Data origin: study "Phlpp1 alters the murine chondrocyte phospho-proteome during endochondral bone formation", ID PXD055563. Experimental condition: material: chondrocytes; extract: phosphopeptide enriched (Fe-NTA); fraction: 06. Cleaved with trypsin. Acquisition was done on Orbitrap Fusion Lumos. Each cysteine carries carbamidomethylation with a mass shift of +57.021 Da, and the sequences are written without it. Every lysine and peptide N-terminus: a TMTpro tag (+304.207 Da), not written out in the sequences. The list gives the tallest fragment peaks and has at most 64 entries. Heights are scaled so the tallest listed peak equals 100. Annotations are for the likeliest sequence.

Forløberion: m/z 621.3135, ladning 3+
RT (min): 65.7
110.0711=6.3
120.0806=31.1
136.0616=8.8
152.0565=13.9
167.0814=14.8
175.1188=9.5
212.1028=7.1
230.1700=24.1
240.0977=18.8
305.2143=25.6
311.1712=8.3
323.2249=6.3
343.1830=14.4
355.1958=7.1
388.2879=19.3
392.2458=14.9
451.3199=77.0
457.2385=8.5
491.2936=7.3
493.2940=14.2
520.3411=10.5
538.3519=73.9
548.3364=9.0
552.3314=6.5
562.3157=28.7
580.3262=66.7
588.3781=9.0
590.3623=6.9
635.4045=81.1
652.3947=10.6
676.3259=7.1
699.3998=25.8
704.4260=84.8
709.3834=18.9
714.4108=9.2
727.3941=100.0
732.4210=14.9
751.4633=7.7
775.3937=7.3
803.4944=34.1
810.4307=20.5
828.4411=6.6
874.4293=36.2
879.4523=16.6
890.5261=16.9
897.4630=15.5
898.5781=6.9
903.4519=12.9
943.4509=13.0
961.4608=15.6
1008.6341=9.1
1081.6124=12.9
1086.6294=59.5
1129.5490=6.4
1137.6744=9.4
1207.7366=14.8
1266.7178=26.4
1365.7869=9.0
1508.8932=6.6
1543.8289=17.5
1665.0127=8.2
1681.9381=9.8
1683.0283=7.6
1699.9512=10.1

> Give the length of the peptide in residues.
Residues: 11.

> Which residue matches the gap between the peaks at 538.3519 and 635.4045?
Between the peaks lies a gap of 97.0526, matching proline (P), for which the residue mass is 97.0528.

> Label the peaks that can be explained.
{"451.3199": "y1", "538.3519": "y2", "635.4045": "y3", "392.2458": "b1", "493.2940": "b2", "580.3262": "b3", "727.3941": "b4", "874.4293": "b5", "961.4608": "b6", "520.3411": "y2-18", "704.4260": "y4-98", "803.4944": "y5-98", "890.5261": "y6-98", "562.3157": "b3-18", "709.3834": "b4-18", "810.4307": "b5-64", "897.4630": "b6-64", "943.4509": "b6-18", "1129.5490": "b8-98", "552.3314": "a3", "699.3998": "a4", "120.0806": "imm. F", "305.2143": "cleaved tag"}

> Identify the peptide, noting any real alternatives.
STSFM(+15.99)SVS(+79.97)PSK, 0.99

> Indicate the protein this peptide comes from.
DEP domain-containing mTOR-interacting protein (Deptor, Q570Y9), residues 258 to 268 (shared; other genes: 1).

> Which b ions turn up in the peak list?
b1, b2, b3, b4, b5 and b6.

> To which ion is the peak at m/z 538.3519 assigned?
m/z 538.3519 is y2: the last 2 residues (SK), charge 1+.